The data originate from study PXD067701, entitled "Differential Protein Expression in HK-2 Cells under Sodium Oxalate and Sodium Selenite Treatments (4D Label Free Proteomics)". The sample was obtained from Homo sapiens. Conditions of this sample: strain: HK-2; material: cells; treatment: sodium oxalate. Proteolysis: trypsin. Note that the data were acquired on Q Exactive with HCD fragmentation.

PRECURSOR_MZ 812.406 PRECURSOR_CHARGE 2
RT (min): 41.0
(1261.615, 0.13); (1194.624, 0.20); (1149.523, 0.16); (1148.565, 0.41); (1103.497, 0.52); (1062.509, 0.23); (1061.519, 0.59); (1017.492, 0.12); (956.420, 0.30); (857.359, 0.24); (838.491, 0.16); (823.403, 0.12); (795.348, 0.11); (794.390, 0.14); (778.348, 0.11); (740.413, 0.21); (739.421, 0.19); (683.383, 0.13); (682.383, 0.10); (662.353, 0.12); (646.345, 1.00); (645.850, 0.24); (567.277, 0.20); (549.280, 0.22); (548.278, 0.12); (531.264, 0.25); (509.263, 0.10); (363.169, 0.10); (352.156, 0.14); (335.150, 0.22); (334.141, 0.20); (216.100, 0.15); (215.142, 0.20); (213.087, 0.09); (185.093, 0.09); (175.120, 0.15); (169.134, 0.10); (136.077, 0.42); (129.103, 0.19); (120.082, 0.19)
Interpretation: SGAFLSPSVSVQEC(cam)R
ID confidence: probable, 85%
Modified residues: carbamidomethylation on C14
Elemental formula: C68H110N20O24S
Calculated mass: 1622.7723 Da
Matched intensity: 26%
Bond coverage: 7 of 14
Organism: Homo sapiens
Residues the ladder does not order: S1-A3, P7-V9, S10-E13
Peaks accounted for:
175.120,y1
335.150,y2
778.348,y6
1061.519,y9
531.264,y9++
1148.565,y10
1261.615,y11
216.100,b3
363.169,b4
120.082,F immonium